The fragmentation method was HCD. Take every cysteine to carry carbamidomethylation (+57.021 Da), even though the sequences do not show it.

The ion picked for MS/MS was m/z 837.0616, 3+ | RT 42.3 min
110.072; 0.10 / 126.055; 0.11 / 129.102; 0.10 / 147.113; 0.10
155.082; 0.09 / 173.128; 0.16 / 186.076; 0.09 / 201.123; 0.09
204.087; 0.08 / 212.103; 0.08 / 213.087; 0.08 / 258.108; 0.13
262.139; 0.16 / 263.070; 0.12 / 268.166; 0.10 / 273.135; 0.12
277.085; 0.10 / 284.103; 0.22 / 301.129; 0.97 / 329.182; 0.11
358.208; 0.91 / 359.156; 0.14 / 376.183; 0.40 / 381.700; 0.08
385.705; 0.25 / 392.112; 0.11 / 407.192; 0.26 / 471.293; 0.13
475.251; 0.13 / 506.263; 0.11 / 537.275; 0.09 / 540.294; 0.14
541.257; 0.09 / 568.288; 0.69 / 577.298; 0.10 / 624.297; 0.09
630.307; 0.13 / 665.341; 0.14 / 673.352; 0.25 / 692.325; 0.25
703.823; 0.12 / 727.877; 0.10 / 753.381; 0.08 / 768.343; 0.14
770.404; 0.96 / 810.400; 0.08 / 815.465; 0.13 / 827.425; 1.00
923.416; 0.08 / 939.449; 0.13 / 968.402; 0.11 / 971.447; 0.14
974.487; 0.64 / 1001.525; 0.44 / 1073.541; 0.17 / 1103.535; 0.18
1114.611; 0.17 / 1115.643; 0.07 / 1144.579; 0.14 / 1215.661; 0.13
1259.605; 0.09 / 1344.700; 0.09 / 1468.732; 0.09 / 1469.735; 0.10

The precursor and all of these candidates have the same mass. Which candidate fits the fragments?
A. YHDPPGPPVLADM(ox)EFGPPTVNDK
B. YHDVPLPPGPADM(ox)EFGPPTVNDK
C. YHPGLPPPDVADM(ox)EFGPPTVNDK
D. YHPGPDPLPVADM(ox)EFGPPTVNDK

C fits best.

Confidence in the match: near certain, 99%
Peak annotations: 110.07 = imm H, 129.10 = y1-H2O, 147.11 = y1, 155.08 = int. PG, 173.13 = int. TV-CO, 201.12 = int. TV, 213.09 = int. PD, 262.14 = y2, 263.07 = int. DM(ox), 268.17 = int. PGL, 273.14 = a2, 277.09 = int. M(ox)E, 301.13 = b2, 359.16 = y3-NH3, 376.18 = y3, 381.70 = b7++, 385.71 = y7++, 392.11 = int. DM(ox)E, 407.19 = int. PPPD, 475.25 = y4, 506.26 = int. PPPDV, 537.28 = b10++, 540.29 = a5, 568.29 = b5, 577.30 = int. PPPDVA, 624.30 = int. PPTVND, 630.31 = b12++, 665.34 = b6, 673.35 = y6, 703.82 = b13++, 753.38 = y7-NH3, 768.34 = b14++, 770.40 = y7, 810.40 = y8-NH3, 827.43 = y8, 939.45 = y18-CH4SO++, 971.45 = y18++, 1073.54 = b10, 1103.54 = y10, 1144.58 = b11, 1259.61 = b12